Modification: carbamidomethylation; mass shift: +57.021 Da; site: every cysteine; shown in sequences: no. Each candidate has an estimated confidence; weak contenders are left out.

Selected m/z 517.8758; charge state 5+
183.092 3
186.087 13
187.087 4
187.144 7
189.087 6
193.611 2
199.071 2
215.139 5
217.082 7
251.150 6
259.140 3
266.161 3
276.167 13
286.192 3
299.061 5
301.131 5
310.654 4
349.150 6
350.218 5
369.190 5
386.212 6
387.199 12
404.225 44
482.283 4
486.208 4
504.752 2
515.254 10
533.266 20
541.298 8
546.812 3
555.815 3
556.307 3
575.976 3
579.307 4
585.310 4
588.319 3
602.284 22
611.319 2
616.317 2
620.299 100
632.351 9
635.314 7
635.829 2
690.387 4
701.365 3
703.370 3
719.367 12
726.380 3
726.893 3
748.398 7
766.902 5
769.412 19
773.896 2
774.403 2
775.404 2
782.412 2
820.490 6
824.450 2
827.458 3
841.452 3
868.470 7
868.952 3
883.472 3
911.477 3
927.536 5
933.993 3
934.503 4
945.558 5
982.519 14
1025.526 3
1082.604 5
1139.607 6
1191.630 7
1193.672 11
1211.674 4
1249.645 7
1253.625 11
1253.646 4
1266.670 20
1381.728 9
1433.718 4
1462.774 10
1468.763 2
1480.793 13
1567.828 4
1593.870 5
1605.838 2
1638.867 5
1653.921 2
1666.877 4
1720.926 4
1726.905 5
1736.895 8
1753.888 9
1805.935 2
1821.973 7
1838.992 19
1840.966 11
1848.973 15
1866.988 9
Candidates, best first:
  NAYHKPSINLDKVWSLVSEQTR	near certain, 99%
Modifications: none; Precursor error: +1.1 ppm; Bond coverage: 16 of 21; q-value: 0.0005; Protein match: Large ribosomal subunit protein uL15 (NEMVEDRAFT_v1g85854, A7RLF6); Taxon: Nematostella vectensis; Neutral mass: 2584.343 Da; Order not shown by the fragments: K5-I8, L10-D11, T21-R22
Fragment assignments: 186.087 -> b2, 189.087 -> internal-SE-CO, 193.611 -> y3-H2O++, 199.071 -> internal-SE-H2O, 217.082 -> internal-SE, 259.140 -> y2-NH3, 266.161 -> internal-HK, 276.167 -> y2, 301.131 -> internal-YH, 310.654 -> y5++, 349.150 -> b3, 386.212 -> y3-H2O, 387.199 -> y3-NH3, 404.225 -> y3, 486.208 -> b4, 504.752 -> b9-NH3++, 515.254 -> y4-H2O, 533.266 -> y4, 585.310 -> b15+++, 602.284 -> y5-H2O, 620.299 -> y5, 701.365 -> y6-H2O, 719.367 -> y6, 824.450 -> y21+++, 868.952 -> b15-NH3++, 911.477 -> b8, 933.993 -> b16++, 934.503 -> b16++ isotope, 1025.526 -> b9, 1191.630 -> y20-H2O++, 1253.625 -> b11, 1381.728 -> b12, 1462.774 -> b13-H2O, 1480.793 -> b13, 1638.867 -> a14, 1666.877 -> b14, 1736.895 -> b15-NH3, 1753.888 -> b15, 1838.992 -> a16, 1848.973 -> b16-H2O, 1866.988 -> b16

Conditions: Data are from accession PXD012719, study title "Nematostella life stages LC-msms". The analysed material came from Nematostella vectensis. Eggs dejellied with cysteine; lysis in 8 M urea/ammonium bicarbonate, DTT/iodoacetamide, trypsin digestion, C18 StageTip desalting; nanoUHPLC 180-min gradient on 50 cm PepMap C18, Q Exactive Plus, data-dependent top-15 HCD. The protein sample was treated with trypsin for digestion. Fragments with a clear isotope pattern were recalculated as singly charged ions.